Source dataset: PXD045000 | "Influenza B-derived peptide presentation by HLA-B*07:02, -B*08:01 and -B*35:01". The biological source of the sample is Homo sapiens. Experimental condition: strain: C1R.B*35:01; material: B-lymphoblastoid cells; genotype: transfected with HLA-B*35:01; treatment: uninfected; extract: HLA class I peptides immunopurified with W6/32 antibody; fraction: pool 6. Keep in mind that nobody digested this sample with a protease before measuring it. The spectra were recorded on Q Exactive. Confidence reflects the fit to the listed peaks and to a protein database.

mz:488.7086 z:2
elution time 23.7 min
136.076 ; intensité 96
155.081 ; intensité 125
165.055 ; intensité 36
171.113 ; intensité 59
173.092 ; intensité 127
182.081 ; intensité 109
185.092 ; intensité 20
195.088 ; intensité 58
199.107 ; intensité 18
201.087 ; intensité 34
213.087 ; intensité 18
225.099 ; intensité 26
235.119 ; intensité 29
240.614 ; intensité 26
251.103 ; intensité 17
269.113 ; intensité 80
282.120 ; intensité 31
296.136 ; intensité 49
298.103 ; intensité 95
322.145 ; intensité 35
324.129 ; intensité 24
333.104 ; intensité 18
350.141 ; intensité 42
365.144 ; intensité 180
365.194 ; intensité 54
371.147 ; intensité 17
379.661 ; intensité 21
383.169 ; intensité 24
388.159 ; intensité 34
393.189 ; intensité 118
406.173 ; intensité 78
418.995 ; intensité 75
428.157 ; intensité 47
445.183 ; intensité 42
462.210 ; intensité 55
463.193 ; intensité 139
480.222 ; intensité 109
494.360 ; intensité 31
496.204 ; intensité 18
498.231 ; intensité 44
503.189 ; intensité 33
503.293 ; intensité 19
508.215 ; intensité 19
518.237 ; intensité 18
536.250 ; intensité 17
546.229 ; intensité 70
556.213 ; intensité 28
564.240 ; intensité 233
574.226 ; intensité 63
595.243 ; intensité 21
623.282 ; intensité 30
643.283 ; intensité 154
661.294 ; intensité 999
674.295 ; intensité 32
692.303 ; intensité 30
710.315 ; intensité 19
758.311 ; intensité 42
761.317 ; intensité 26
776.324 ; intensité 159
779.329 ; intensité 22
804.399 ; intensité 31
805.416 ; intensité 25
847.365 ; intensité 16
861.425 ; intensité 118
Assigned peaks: 182.081 y1 +Y, 269.113 y2 +S, 406.173 y3 +H, 463.193 y4 +G, 564.240 y5 +T, 661.294 y6 +P, 776.324 y7 +D, 847.365 y8 +A, 201.087 b2 +EA, 251.103 y2-18, 388.159 y3-18, 445.183 y4-18, 546.229 y5-18, 643.283 y6-18, 322.145 y6-18(2+), 758.311 y7-18, 379.661 y7-18(2+), 298.103 b3-18, 496.204 b5-18, 173.092 a2, 171.113 PT-28 internal, 185.092 DP-28 internal, 195.088 GH internal, 199.107 PT internal, 213.087 DP internal, 225.099 HS internal, 282.120 GHS internal, 296.136 TGH internal, 383.169 TGHS internal, 393.189 PTGH internal, 480.222 PTGHS internal, 136.076 immonium Y
Best match: EADPTGHSY (prob. 99%)
PTMs: none
Chemical formula: C41H57N11O17
Calculated mass: 975.3934 Da
Mass error: +9.5 ppm
Share of listed intensity explained: 70%
Source protein: Melanoma-associated antigen 1 (MAGEA1, P43355)
Protein positions: 161-169
Organism: Homo sapiens
Measured neutral mass: 975.403 Da
Order taken from the database: none